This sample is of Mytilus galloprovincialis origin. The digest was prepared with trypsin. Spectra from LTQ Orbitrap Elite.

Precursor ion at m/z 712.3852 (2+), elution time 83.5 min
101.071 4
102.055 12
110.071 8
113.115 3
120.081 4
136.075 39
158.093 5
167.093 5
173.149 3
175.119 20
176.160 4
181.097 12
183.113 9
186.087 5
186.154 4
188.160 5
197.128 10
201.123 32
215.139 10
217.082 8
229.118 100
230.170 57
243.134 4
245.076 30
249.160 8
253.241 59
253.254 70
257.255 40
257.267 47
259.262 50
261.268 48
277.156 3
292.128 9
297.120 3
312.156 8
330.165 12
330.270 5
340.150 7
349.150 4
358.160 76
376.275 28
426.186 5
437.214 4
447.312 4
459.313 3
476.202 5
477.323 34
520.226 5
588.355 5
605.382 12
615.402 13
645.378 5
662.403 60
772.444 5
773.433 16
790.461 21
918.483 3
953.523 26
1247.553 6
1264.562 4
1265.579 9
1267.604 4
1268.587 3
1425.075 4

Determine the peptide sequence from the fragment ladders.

Converting the precursor at m/z 712.3852 (2+) to neutral mass gives 1422.756 Da.

y series, C-terminal residue first, counted from water plus a proton (19.018):
y1 376.275: +357.257 = K(+229.16)
y2 477.323: +101.048 = T
y3 605.382: +128.059 = Q
y4 662.403: +57.021 = G
y5 790.461: +128.058 = Q
y6 953.523: +163.062 = Y
Delta (MH+ - last y): 470.24 = unidentified residues

b ladder (N-terminus first), start = proton (1.007):
b2 229.118: +228.111 = possibly D + L/I, or E + V, or M + P
b3 358.160: +129.042 = E

b 358.160 plus y 953.523 differs from the neutral mass plus two protons by 113.09 = L/I

Putting the steps together: [gap 228.111]ELYQGQTK[+229.1629]. This is not a full sequence. Leu and Ile weigh the same, so both are written L.

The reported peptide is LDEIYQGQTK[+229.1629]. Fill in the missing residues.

228.111 = LD (calculated 228.111)
Whole peptide: calculated 1422.756 Da, measured 1422.756.

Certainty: 99%
Marked peaks: 101.071 -> imm(Q), 102.055 -> imm(E), 136.075 -> imm(Y), 158.093 -> int(QG-CO), 186.087 -> int(QG), 201.123 -> a2, 215.139 -> int(EI-CO), 217.082 -> int(DE-CO), 229.118 -> b2, 230.170 -> intact tag, 243.134 -> int(EI), 245.076 -> int(DE), 249.160 -> int(IY-CO), 277.156 -> int(IY), 292.128 -> int(YQ), 330.165 -> a3, 340.150 -> b3-H2O, 349.150 -> int(YQG), 358.160 -> b3, 376.275 -> y1, 459.313 -> y2-H2O, 477.323 -> y2, 588.355 -> y3-NH3, 605.382 -> y3, 645.378 -> y4-NH3, 662.403 -> y4, 772.444 -> y5-H2O, 773.433 -> y5-NH3, 790.461 -> y5, 953.523 -> y6